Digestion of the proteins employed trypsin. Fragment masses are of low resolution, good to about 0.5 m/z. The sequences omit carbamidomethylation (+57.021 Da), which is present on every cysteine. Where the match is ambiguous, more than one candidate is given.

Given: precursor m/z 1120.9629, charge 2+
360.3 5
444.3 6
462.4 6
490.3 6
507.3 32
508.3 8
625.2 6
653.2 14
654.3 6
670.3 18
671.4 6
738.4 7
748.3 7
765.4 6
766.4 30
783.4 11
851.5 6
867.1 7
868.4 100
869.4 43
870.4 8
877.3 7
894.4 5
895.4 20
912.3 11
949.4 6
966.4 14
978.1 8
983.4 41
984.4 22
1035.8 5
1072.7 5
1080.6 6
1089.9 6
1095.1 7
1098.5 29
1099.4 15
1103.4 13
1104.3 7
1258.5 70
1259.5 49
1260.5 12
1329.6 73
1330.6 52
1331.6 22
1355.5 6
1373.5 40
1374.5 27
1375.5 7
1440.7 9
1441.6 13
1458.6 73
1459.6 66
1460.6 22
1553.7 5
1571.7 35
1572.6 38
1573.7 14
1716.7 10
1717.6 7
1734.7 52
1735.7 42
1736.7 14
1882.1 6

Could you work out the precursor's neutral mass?
First m/z − 1.00728, then × 2: 2239.911 Da.

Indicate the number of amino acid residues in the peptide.
19 residues.

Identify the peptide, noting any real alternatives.
GNDGYYIEACDDPTYFQGR - confident, 99%

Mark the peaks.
{"y3": 360.3, "y4": 507.3, "y7": 868.4, "y9": 1098.5, "y10": 1258.5, "y11": 1329.6, "y12": 1458.6, "y13": 1571.7, "y14": 1734.7, "y15^2": 949.4, "y16^2": 978.1, "b7": 783.4, "b8": 912.3, "b12": 1373.5, "y7-NH3": 851.5, "y9-H2O": 1080.6, "y12-H2O": 1440.7, "y12-NH3": 1441.6, "y13-H2O": 1553.7, "b6-NH3": 653.2, "b7-H2O": 765.4, "b7-NH3": 766.4, "b8-H2O": 894.4, "b8-NH3": 895.4, "b12-H2O": 1355.5, "y5 or b6": 670.3, "b9-NH3 or y8-NH3": 966.4, "y8 or b9": 983.4, "y14-H2O or b15-H2O": 1716.7, "y4+i": 508.3, "b6-NH3+i": 654.3, "y7+i": 869.4, "y9+i": 1099.4, "y10+i": 1259.5, "y11+i": 1330.6, "b12+i": 1374.5, "y12+i": 1459.6, "y13+i": 1572.6, "y14+i": 1735.7}

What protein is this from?
Phenylalanine--tRNA ligase beta subunit (CGI_10011753, K1PIB7), residues 680 to 698 (not unique: other genes encoding it, 1).

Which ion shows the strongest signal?
m/z 868.4 corresponds to y7, i.e. the last 7 residues (PTYFQGR), charge 1+.

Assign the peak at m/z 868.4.
At m/z 868.4: y7, corresponding to the last 7 residues (PTYFQGR), charge 1+.

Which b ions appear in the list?
b7, b8 and b12.